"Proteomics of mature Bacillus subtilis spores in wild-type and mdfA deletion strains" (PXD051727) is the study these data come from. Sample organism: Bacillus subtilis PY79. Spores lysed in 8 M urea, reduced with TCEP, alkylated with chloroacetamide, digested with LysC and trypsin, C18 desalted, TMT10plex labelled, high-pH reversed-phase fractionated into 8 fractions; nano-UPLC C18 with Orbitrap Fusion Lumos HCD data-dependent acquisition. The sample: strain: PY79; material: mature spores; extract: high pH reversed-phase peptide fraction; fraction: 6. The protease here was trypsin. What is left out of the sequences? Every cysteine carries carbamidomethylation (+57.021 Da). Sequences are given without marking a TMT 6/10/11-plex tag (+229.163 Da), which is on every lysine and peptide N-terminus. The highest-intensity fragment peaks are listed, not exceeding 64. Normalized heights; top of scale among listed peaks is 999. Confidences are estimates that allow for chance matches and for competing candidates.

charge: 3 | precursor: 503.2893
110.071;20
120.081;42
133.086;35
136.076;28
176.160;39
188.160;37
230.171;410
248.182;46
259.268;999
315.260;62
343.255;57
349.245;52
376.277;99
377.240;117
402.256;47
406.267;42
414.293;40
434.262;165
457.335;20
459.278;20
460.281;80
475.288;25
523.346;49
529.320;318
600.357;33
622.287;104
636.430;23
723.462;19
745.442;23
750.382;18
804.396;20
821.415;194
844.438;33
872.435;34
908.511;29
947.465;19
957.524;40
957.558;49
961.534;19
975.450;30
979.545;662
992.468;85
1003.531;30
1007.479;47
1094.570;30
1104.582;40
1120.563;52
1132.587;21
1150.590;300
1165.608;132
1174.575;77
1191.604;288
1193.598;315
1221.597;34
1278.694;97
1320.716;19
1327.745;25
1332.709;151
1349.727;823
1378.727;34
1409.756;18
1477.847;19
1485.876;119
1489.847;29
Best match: unknown
Neutral mass: 1506.846 Da